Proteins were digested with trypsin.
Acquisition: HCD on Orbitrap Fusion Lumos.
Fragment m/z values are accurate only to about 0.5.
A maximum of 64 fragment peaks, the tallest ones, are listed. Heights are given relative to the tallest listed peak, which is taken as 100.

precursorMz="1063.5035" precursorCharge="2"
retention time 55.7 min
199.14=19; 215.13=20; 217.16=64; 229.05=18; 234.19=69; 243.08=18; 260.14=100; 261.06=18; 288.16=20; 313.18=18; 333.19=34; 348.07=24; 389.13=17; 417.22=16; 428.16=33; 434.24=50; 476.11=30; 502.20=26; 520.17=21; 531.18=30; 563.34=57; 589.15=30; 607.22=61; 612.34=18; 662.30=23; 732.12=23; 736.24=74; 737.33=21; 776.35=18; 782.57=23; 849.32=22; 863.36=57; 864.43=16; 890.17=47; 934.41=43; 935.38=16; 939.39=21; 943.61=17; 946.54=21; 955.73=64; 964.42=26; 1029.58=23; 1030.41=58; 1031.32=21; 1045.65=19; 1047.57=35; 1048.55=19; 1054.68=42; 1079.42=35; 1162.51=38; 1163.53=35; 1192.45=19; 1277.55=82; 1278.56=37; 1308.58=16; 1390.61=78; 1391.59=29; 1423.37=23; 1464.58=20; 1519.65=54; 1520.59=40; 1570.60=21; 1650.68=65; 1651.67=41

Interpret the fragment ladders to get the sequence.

Precursor record: m/z 1063.5035 | charge 2+ | neutral mass 2124.992 Da.

Starting from water plus a proton (19.018), the y series reads from the C-terminus:
y2 234.19: +215.17 = perhaps K/Q + S, or N + T (order unknown)
y3 333.19: +99.00 = V
y4 434.24: +101.05 = T
y5 563.34: +129.10 = E
y6 662.30: +98.96 = V
y7 776.35: +114.05 = N
y8 863.36: +87.01 = S
y9 934.41: +71.05 = A
y10 1047.57: +113.16 = L/I
y11 1162.51: +114.94 = D
y12 1277.55: +115.04 = D
y13 1390.61: +113.06 = L/I
y14 1519.65: +129.04 = E
y15 1650.68: +131.03 = M
End of the y ladder to MH+: 475.32 = residues not identified by this step

b series, reading in from the N-terminus, initial value a proton (1.007):
b2 217.16: +216.15 = perhaps D + T, or E + S (order unknown)
b3 348.07: +130.91 = M
b4 476.11: +128.04 = K/Q
b5 607.22: +131.11 = M
b6 736.24: +129.02 = E
b7 849.32: +113.08 = L/I
b8 964.42: +115.10 = D
b9 1079.42: +115.00 = D
b10 1192.45: +113.03 = L/I
b? 1464.58: +272.13 = residues not identified by this step

So far the sequence reads [gap 216.15]M(K/Q)MELDDLASNVETV[gap 215.17], with masses in place of the unread parts. L stands for leucine or isoleucine, which have the same mass.

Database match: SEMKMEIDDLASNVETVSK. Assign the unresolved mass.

216.15: SE, 216.075 by calculation
215.17: SK, 215.127 by calculation
The peptide's calculated mass is 2124.992 Da.

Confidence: 0.99
Identified fragments: 199.14 b2-H2O, 217.16 b2, 234.19 y2, 333.19 y3, 348.07 b3, 417.22 y4-NH3, 434.24 y4, 476.11 b4, 563.34 y5, 589.15 b5-H2O, 607.22 b5, 662.30 y6, 736.24 b6, 737.33 b6 isotope, 776.35 y7, 782.57 b14 2+, 849.32 b7, 863.36 y8, 864.43 y8 isotope, 890.17 y16 2+, 934.41 y9, 935.38 y9 isotope, 946.54 y17-H2O 2+ or b8-H2O, 955.73 y17 2+, 964.42 b8, 1029.58 y10-H2O, 1047.57 y10, 1048.55 y10 isotope, 1054.68 parent-H2O 2+, 1079.42 b9, 1162.51 y11, 1163.53 y11 isotope, 1192.45 b10, 1277.55 y12, 1278.56 y12 isotope, 1390.61 y13, 1391.59 y13 isotope, 1464.58 b13, 1519.65 y14, 1520.59 y14 isotope, 1650.68 y15, 1651.67 y15 isotope